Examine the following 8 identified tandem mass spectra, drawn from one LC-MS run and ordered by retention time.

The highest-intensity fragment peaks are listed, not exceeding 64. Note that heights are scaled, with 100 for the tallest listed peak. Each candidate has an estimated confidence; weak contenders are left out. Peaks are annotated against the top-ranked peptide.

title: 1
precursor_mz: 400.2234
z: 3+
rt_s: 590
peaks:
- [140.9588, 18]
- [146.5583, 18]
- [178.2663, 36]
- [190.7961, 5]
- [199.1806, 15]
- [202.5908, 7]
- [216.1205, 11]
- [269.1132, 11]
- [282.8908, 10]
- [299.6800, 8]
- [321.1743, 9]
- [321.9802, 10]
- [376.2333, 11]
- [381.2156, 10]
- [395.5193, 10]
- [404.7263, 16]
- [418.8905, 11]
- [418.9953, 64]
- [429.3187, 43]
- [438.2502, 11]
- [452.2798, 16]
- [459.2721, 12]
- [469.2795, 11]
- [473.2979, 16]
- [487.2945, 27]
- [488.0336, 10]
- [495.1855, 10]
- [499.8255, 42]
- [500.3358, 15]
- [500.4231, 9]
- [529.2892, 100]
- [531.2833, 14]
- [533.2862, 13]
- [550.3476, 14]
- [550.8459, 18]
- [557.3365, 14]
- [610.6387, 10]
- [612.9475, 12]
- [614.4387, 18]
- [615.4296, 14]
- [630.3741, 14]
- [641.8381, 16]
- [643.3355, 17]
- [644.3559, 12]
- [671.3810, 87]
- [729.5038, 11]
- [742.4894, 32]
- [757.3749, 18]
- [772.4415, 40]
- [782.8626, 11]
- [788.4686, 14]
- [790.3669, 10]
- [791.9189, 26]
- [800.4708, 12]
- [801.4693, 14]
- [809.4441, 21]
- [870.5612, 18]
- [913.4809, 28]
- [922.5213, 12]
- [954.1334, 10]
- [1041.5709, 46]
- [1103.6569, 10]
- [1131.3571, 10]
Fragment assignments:
y7 2+: 469.2795
z4: 557.3365
z5 +N: 671.3810
z6 2+ +H: 404.7263
c4: 529.2892
c5 +N: 643.3355
c6 +N: 757.3749
c7 +R: 913.4809
c8 +K: 1041.5709
Sequence: FNIHNNRKR 0.99
Molecular formula: C51H83N21O13
Error: +0.4 ppm
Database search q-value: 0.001
Protein's organism: Homo sapiens
Order taken from the database: F1-N2

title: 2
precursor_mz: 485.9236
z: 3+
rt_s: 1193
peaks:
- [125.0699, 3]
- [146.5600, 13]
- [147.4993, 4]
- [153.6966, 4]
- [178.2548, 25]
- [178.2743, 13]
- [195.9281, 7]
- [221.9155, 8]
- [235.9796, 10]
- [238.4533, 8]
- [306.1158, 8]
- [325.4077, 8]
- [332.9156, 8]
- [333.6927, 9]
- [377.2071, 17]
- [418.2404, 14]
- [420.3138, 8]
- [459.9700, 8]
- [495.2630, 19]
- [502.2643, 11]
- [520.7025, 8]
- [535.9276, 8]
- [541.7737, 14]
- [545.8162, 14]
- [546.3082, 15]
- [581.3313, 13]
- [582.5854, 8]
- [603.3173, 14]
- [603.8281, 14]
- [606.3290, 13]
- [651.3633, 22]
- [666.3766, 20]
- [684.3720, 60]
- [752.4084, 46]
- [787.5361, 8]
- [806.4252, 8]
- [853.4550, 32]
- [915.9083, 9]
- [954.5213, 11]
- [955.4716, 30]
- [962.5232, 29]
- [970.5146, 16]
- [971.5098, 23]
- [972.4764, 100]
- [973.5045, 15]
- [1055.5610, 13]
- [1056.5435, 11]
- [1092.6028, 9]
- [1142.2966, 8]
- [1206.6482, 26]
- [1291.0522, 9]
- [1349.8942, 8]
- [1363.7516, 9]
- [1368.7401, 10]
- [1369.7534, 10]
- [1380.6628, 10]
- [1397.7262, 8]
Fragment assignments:
y4: 418.2404
z8: 806.4252
z9 +R: 962.5232
z10 2+ +K: 545.8162
z11 2+ +D: 603.3173
c4: 495.2630
c5 +R: 651.3633
c6 +T: 752.4084
c7 +T: 853.4550
c8 +T: 954.5213
c9 +T: 1055.5610
c10 2+ +R: 606.3290
c12 2+ +VG: 684.3720
y5-NH3: 502.2643
z11+H: 1206.6482
Sequence: FSDKRTTTTRVGS 0.99
Molecular formula: C60H102N20O22
Error: +0.8 ppm
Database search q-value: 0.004
Protein's organism: Homo sapiens
Order taken from the database: F1-S2, V11-G12

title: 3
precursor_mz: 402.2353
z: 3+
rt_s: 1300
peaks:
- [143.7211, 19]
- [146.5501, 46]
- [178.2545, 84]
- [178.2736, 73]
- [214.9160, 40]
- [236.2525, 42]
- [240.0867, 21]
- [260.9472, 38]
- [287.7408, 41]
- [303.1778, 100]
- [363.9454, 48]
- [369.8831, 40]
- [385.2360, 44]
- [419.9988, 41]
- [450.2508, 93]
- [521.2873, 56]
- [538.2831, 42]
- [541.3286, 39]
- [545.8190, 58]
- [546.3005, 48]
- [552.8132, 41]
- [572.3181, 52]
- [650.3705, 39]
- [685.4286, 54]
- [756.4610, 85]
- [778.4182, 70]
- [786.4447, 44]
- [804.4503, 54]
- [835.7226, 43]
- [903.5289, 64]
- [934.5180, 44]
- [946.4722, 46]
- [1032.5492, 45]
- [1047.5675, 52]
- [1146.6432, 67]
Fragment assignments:
z5: 685.4286
z6 +A: 756.4610
z7 +F: 903.5289
c2 +ER: 303.1778
c3 +F: 450.2508
c4 +A: 521.2873
c6 +KE: 778.4182
c7 +R: 934.5180
c8 2+ +R: 545.8190
Sequence: ERFAKERRL 0.99
Molecular formula: C52H89N19O14
Error: +0.4 ppm
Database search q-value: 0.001
Protein's organism: Homo sapiens
Order taken from the database: E1-R2, K5-E6

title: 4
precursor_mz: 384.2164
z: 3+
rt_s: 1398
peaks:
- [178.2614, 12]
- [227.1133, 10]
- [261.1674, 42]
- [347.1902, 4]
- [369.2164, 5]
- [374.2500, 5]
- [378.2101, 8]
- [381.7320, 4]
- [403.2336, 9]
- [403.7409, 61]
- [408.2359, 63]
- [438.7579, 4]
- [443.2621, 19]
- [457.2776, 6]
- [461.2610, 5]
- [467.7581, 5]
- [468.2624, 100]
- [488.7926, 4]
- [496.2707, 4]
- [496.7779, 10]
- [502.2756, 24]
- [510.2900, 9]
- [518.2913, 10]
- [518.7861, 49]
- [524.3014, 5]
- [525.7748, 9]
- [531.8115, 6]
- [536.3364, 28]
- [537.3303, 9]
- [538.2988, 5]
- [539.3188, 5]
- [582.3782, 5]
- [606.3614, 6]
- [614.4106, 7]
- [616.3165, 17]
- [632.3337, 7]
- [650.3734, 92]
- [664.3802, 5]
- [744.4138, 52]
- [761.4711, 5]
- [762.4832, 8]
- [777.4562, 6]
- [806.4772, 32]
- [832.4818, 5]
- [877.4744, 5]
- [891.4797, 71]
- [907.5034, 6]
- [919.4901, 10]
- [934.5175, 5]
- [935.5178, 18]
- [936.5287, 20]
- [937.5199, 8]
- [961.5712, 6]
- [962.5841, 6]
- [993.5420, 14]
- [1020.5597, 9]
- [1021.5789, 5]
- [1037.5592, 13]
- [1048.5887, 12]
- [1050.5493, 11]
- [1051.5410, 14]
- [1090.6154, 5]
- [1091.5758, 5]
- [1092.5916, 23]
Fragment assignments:
y4: 518.2913
y5 +N: 632.3337
y7 +FK: 907.5034
z4: 502.2756
z5 +N: 616.3165
z6 +K: 744.4138
z7 +F: 891.4797
c2 +SR: 261.1674
c3 +F: 408.2359
c4 +K: 536.3364
c5 +N: 650.3734
c6 +R: 806.4772
c6 2+: 403.7409
c7 +E: 935.5178
c7 2+: 468.2624
c8 2+ +T: 518.7861
z8+H: 1048.5887
b2-NH3: 227.1133
p-H2O 3+: 378.2101
c7 isotope: 936.5287
Sequence: SRFKNRETI 0.99
Molecular formula: C49H83N17O15
Error: +1.7 ppm
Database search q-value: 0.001
Protein's organism: Homo sapiens
Order taken from the database: S1-R2

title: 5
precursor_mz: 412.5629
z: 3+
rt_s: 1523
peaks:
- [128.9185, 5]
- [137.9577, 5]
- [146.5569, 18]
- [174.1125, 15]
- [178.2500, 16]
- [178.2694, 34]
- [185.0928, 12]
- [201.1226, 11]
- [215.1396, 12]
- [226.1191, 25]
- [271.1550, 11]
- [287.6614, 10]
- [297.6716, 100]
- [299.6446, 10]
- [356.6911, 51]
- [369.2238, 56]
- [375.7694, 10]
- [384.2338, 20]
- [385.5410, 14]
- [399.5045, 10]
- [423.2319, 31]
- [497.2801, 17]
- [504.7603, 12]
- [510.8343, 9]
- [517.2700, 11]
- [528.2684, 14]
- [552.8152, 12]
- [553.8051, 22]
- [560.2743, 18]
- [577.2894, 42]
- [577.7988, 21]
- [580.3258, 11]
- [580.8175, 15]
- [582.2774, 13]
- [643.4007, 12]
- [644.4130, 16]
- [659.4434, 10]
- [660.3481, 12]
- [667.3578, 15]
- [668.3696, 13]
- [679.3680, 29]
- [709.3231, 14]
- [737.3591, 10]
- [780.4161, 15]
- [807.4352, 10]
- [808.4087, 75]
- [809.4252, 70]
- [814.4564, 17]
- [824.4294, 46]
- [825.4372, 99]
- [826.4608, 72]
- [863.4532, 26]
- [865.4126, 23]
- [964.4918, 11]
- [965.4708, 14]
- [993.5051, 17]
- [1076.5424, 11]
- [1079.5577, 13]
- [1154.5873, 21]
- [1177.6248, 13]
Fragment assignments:
y8 2+: 497.2801
z5: 643.4007
z7 +NG: 814.4564
c3 +EIY: 423.2319
c6 +NGD: 709.3231
c7 +R: 865.4126
c8 +K: 993.5051
c9 2+ +I: 553.8051
z5+H: 644.4130
a2: 215.1396
Sequence: EIYNGDRKIK 0.90
Molecular formula: C54H90N16O17
Error: -0.1 ppm
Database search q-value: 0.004
Protein's organism: Homo sapiens
Order taken from the database: E1-I2, N4-G5

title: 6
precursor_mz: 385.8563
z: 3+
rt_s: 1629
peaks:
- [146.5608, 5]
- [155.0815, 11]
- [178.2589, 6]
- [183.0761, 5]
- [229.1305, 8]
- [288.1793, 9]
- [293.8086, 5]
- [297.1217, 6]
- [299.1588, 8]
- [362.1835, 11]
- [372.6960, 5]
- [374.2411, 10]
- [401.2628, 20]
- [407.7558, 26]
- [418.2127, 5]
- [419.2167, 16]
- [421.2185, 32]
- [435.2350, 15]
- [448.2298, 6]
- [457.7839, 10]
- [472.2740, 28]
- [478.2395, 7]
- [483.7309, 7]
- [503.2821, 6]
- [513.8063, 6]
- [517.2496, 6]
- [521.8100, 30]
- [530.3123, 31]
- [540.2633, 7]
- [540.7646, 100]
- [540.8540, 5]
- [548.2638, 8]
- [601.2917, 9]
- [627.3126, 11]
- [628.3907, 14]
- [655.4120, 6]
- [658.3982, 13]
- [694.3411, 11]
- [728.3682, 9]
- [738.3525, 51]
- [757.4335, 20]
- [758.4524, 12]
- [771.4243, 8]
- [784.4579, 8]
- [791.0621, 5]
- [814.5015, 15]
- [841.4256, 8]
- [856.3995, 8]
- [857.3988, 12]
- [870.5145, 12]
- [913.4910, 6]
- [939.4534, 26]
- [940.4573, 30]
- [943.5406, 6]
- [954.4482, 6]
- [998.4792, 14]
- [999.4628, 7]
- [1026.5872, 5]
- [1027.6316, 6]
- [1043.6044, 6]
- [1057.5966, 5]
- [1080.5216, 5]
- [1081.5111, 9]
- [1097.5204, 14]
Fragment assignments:
y3 +YPR: 435.2350
y6 2+ +TAH: 372.6960
y7 +P: 841.4256
y7 2+: 421.2185
y8 2+ +N: 478.2395
z3 +YPR: 419.2167
z5 +AH: 627.3126
z6 +T: 728.3682
z8 +NP: 939.4534
c6: 601.2917
c7 +H: 738.3525
c9 +YP: 998.4792
y3-NH3: 418.2127
z8+H: 940.4573
b2-H2O: 183.0761
b3-H2O: 297.1217
Sequence: EANPTAHYPR 0.99
Molecular formula: C50H74N16O16
Error: +0.2 ppm
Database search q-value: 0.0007
Protein's organism: Homo sapiens
Order taken from the database: E1-A2, Y8-P9

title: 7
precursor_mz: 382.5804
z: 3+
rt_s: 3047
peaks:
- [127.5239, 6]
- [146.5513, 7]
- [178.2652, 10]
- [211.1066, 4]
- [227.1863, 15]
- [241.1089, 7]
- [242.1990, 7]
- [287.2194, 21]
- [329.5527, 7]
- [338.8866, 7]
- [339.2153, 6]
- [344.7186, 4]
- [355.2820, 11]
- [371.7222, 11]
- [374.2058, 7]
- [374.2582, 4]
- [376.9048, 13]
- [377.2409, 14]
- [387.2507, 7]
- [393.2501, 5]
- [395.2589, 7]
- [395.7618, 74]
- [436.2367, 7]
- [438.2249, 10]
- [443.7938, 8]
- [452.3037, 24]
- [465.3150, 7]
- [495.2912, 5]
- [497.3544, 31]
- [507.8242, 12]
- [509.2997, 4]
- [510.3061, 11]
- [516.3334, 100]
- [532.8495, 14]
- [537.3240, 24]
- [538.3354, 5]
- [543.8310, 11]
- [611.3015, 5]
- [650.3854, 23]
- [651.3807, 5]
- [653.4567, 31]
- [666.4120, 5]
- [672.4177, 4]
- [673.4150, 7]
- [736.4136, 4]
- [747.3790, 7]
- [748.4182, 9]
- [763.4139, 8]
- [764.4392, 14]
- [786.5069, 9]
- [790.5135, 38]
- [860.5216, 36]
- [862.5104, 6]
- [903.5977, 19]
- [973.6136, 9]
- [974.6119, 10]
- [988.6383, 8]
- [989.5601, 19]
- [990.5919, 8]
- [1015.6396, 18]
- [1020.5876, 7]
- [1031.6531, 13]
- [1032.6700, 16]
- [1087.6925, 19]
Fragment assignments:
y4: 510.3061
y5 +R: 666.4120
z5: 650.3854
z7 +IP: 860.5216
z8 +I: 973.6136
b6 2+: 387.2507
b7 2+ +L: 443.7938
b8 2+ +Q: 507.8242
c2 +RI: 287.2194
c4 +IP: 497.3544
c5 +R: 653.4567
c6 +H: 790.5135
c6 2+: 395.7618
c7 +L: 903.5977
c7 2+: 452.3037
c8 +Q: 1031.6531
c8 2+: 516.3334
z4+H: 495.2912
z8+H: 974.6119
a2: 242.1990
a3: 355.2820
p-NH3 3+: 376.9048
p-NH3 3+ isotope: 377.2409
Sequence: RIIPRHLQL 0.99
Molecular formula: C52H92N18O11
Error: +0.1 ppm
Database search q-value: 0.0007
Order taken from the database: I3-P4

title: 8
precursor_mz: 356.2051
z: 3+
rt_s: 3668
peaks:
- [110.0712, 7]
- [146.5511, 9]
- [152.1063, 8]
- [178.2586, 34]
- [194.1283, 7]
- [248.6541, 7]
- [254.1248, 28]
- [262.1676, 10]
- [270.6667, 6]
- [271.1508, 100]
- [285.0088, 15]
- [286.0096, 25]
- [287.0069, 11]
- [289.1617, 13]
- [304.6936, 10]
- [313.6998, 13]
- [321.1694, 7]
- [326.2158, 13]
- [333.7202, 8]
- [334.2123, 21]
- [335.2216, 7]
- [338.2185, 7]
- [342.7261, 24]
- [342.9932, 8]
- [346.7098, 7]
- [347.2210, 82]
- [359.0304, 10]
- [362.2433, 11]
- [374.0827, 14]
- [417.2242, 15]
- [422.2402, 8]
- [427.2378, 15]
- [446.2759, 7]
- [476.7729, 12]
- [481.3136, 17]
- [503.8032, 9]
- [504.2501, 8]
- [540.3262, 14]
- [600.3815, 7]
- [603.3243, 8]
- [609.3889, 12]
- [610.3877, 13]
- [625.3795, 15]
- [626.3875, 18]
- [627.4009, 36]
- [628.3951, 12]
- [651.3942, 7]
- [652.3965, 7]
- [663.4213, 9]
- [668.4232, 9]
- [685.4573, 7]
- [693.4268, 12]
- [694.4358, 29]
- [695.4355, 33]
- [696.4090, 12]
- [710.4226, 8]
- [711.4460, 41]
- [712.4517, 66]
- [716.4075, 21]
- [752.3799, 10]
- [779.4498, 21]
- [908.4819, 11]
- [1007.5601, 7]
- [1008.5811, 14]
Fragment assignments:
y4: 481.3136
y6 2+ +SV: 334.2123
z6: 651.3942
z7 +Q: 779.4498
c2 +DR: 289.1617
c3 +Q: 417.2242
c4 +S: 504.2501
c5 +V: 603.3243
c6 +L: 716.4075
c7 2+ +H: 427.2378
c8 2+ +V: 476.7729
b2-H2O: 254.1248
Imm-H: 110.0712
Sequence: DRQSVLHVL 0.99
Molecular formula: C46H79N15O14
Error: +0.4 ppm
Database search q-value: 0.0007
Protein's organism: Homo sapiens
Order taken from the database: D1-R2

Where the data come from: The origin of the sample is Homo sapiens. Experimental condition: clinical group: acute myeloid leukemia; extract: HLA-bound peptides (immunoprecipitation). Protease: none. Peptide fragmentation: EThcD.